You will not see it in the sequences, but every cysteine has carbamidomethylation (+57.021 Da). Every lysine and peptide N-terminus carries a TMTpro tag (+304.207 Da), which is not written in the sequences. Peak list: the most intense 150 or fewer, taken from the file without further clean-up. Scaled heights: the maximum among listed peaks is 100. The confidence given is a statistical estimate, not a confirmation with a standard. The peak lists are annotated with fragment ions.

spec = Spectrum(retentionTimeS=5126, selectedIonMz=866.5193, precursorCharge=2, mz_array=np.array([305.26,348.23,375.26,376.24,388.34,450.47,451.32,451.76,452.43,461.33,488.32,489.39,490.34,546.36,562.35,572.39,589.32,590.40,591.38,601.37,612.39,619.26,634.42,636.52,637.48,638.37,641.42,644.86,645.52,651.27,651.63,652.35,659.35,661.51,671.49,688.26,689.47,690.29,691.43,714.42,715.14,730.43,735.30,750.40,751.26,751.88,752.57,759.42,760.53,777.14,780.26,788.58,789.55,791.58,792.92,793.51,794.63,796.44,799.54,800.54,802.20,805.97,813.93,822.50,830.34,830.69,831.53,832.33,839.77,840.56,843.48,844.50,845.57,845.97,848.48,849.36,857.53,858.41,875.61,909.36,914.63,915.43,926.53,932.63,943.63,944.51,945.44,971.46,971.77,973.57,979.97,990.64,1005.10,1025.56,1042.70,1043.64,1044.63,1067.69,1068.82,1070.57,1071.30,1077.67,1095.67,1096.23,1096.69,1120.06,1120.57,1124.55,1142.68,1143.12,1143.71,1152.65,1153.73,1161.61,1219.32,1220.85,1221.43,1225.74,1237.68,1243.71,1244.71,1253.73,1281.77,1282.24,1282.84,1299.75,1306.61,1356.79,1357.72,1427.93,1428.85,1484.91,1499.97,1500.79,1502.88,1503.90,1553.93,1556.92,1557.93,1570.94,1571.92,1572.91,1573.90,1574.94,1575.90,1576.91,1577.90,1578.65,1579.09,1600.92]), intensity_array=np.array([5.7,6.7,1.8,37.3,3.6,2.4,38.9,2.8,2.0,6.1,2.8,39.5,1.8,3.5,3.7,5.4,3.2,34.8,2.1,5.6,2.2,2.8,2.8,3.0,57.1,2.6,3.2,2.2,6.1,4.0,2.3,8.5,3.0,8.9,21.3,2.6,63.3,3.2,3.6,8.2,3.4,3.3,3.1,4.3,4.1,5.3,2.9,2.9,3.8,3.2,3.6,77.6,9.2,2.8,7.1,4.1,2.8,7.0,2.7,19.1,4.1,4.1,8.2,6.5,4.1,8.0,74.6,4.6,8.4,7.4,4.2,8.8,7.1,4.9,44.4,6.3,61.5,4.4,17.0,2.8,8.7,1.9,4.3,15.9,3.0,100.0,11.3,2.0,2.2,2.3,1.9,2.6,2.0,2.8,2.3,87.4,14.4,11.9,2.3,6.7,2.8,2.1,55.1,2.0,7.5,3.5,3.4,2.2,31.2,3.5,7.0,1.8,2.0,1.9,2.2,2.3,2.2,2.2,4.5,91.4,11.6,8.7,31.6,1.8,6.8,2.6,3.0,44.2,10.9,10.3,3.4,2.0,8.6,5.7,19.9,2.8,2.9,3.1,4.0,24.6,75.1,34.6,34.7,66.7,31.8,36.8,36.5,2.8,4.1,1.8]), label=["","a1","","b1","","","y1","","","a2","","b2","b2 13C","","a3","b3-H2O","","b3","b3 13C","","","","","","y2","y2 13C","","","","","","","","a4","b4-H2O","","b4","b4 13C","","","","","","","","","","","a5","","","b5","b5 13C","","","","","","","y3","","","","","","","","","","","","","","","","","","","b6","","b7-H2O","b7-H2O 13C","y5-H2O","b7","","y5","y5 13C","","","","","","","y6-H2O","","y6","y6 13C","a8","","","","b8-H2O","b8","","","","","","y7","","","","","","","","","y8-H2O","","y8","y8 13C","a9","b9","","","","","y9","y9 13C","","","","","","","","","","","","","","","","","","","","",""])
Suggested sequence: AITVVSGYWK (confidence 0.99)
Molecular formula: C70[13C]14H132N14[15N]4O20
Monoisotopic mass: 1731.0216 Da
Error: +1.4 ppm
Matched intensity: 52%
Bonds covered: 9 of 9
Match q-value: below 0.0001
Protein: Serine protease (KY5_5125, A0A291QFA6)
Location: 161-170
Order not fixed by the main ion series: none

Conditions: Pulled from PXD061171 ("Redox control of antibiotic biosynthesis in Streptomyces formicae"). Taxonomy: Streptomyces formicae. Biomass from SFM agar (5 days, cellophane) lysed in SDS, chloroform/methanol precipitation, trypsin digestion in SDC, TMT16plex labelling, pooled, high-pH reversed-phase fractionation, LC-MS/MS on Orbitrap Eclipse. Sample details: material: whole-cell biomass; medium: SFM agar; time: 5 days growth. Proteolytic enzyme: trypsin. The measurements used Orbitrap Eclipse as the mass spectrometer and CID for fragmentation. Low-resolution MS/MS; allow 0.5 m/z on fragment masses.